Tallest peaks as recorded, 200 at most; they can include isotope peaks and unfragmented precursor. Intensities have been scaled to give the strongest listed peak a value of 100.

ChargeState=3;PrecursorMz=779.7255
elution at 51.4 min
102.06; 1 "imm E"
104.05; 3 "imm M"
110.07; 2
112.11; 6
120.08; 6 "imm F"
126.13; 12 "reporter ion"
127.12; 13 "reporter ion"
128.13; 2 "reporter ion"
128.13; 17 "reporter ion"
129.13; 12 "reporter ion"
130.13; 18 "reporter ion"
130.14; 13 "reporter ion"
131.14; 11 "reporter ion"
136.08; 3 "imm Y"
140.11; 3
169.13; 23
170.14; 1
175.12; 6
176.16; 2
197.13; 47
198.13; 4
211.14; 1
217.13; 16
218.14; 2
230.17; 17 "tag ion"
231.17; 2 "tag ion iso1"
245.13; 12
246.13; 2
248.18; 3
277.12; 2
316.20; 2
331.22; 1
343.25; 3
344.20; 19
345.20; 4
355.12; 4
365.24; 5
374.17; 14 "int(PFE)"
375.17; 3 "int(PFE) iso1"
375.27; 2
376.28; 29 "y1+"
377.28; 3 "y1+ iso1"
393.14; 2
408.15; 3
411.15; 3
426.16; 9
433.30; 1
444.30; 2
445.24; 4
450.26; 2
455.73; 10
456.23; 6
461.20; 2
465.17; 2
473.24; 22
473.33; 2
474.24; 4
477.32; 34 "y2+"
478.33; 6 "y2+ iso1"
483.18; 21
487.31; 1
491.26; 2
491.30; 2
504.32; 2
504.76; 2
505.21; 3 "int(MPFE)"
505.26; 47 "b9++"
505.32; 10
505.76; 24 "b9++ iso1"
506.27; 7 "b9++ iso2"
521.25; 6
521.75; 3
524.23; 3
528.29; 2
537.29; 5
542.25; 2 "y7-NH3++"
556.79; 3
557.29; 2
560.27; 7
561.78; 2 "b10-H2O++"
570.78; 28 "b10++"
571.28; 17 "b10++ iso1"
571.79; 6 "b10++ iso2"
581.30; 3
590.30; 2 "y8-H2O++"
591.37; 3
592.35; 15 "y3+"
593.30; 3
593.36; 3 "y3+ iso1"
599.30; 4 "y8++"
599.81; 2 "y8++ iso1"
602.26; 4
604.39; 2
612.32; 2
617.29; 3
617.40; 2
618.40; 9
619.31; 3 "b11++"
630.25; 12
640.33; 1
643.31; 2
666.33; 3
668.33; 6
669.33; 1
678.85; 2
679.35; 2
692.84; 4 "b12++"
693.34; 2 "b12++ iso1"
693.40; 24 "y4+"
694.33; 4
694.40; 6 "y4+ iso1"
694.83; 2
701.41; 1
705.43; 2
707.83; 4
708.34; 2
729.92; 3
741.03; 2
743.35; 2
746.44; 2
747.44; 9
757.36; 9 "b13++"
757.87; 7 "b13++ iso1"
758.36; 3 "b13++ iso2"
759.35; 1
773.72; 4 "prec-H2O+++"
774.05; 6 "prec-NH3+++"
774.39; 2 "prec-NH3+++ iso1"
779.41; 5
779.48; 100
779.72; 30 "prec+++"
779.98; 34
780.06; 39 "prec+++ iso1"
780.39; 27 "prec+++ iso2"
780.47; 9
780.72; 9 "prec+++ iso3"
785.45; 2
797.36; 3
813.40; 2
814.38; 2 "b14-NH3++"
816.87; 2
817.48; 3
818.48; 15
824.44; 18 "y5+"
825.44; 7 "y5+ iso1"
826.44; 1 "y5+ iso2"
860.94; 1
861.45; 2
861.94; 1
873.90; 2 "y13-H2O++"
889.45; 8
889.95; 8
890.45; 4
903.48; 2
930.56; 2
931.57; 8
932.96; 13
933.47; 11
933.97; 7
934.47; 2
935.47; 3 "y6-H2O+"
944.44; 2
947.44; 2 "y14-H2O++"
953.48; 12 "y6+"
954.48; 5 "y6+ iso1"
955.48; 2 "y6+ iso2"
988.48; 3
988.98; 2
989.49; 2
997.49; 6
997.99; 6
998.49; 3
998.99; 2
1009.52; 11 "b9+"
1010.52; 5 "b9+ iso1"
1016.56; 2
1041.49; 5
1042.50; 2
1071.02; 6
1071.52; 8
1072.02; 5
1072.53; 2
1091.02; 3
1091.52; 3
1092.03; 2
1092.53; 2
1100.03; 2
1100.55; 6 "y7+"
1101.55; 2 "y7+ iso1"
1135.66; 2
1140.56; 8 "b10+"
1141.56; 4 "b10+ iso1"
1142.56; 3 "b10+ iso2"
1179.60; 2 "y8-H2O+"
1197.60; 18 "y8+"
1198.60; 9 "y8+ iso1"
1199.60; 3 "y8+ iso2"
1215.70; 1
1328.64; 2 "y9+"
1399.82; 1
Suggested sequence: LRVGFESGYMPFEMTDTK[TMT6plex]
Chance of being right: 90%
Formula: C102[13C]4H162N23[15N]O31S2; Calculated mass: 2336.1384 Da; Bonds covered: 9 of 17; Source protein: Amino acid ABC transporter substrate-binding protein (DQK91_19230, A0A6P1ZBH2); Measured neutral mass: 2336.155 Da

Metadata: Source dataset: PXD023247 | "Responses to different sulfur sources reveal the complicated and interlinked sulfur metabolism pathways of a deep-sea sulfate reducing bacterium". The sample material stems from Oceanidesulfovibrio marinus. The protease here was trypsin. Peptides were fragmented with HCD and the spectra were recorded on Q Exactive Plus.